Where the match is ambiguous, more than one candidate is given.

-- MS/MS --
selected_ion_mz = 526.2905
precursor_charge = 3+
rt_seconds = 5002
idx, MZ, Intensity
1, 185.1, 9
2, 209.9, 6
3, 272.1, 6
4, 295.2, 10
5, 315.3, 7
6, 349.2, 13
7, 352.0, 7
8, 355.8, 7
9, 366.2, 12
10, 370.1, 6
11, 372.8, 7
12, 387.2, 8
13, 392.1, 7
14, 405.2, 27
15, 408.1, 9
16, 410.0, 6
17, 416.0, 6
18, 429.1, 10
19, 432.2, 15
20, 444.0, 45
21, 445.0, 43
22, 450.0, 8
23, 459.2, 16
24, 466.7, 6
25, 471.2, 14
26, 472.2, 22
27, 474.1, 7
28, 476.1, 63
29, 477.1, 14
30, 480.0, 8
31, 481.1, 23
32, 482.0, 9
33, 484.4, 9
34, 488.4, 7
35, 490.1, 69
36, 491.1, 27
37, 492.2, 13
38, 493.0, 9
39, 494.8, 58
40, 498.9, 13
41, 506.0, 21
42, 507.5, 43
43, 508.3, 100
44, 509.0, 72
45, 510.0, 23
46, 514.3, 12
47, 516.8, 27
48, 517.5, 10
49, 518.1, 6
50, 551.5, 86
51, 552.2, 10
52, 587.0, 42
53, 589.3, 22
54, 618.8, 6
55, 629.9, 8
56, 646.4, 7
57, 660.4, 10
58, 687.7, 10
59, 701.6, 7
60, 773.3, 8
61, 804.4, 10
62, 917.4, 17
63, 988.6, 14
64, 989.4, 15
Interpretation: LAEYDVLLALAETR, almost certain
Theoretical neutral mass: 1575.8508 Da
Precursor mass error: -0.7 ppm
Bond coverage: 7 of 13
Neutral mass: 1575.850 Da
Order not shown by the fragments: L1-A2, E3-V6, E12-R14
Explained peaks: b2 = 185.1; y5++ = 295.2; y7++ or y3-H2O = 387.2; y3 = 405.2; y8++ = 444.0; y4 = 476.1; y9-H2O++ = 484.4; b9++ = 494.8; b10++ = 551.5; b11++ = 587.0; y5 = 589.3; y6 = 660.4; y7 = 773.3; b7 = 804.4; b8 = 917.4; b9 = 988.6

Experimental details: Digestion: trypsin. Which fragmentation method? CID. Fragment tolerance: 0.5 m/z.